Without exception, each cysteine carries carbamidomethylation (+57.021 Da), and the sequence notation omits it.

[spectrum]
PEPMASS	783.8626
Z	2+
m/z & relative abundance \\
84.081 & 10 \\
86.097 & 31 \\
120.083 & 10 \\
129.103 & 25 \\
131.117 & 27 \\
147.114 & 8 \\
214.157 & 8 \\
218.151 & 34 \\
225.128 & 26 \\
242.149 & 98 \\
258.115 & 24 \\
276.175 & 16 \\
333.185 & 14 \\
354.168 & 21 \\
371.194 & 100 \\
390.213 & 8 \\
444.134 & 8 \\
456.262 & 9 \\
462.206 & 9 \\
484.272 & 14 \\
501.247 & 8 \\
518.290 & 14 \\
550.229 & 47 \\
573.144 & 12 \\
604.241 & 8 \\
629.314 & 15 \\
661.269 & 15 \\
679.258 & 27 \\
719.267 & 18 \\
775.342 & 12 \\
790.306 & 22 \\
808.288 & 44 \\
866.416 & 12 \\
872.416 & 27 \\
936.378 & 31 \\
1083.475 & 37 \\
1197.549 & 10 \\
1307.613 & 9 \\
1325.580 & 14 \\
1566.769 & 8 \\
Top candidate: LQELFKEEGCDAK (99%)
Formula: C67H107N17O24S
Precursor error: -18.4 ppm
Explained intensity: 77%
Stretches of unproven order: L1-Q2, G9-C10
Identified fragments: 84.081 immonium K-17, 86.097 immonium L/I, 120.083 immonium F, 129.103 y1-18, 147.114 y1, 214.157 a2, 218.151 y2, 225.128 b2-17, 242.149 b2, 276.175 FK internal, 333.185 y3, 354.168 b3-17, 371.194 b3, 484.272 b4, 518.290 ELFK internal, 550.229 y5, 661.269 y6-18, 679.258 y6, 775.342 precursor-17^2, 790.306 y7-18, 808.288 y7, 936.378 y8, 1083.475 y9, 1307.613 y11-18, 1325.580 y11

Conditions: Taxonomy: Canavalia ensiformis. Sample details: run type: fraction series; material: leaf; extract: water extract, benzamidine-sepharose affinity eluate (serine protease enriched); fraction: gel band 11. enzyme=trypsin. Spectra from Q-Tof micro.